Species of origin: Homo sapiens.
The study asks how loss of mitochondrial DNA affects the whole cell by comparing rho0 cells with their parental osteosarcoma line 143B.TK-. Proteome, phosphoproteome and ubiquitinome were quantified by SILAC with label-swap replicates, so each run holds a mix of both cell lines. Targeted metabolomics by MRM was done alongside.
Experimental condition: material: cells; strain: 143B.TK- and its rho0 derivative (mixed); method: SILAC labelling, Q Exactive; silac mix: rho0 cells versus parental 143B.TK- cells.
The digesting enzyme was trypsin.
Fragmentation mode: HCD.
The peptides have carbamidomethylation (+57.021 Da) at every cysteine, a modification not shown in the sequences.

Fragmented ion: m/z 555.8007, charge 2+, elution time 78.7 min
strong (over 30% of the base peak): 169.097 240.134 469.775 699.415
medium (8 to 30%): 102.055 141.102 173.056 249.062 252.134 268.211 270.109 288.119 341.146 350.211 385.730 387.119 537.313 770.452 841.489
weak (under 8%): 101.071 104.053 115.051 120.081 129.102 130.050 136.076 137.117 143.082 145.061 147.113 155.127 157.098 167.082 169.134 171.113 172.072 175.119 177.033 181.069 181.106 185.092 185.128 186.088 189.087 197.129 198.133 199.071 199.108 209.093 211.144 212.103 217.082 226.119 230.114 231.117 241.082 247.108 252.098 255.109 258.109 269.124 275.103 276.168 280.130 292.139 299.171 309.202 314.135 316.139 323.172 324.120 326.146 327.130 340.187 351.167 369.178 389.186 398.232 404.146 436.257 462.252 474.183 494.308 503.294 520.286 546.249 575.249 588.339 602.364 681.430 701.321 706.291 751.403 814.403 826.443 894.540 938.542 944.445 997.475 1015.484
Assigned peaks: 101.071 = Q immonium; 102.055 = E immonium; 141.102 = internal PA-28; 143.082 = internal AA; 145.061 = a1; 169.097 = internal PA; 169.134 = internal PV-28; 173.056 = b1; 175.119 = y1; 197.129 = internal PV; 240.134 = internal PAA; 252.098 = b2-18; 270.109 = b2; 341.146 = b3; 350.211 = y6(2+); 385.730 = y7(2+); 436.257 = internal PAAPV; 469.775 = y9(2+); 503.294 = y4; 602.364 = y5; 699.415 = y6; 770.452 = y7; 841.489 = y8; 938.542 = y9
Top hit: (carb)-EPAAPVSIQR (prob. 99%)
Elemental formula: C47H79N15O16
Calculated monoisotopic mass: 1109.5829 Da
Precursor mass error: +3.5 ppm
Backbone bonds with an ion: 7 of 9
Source protein: LIM and SH3 domain protein 1 (LASP1, Q14847)
Position in protein: 188-197
Precursor neutral mass: 1109.587 Da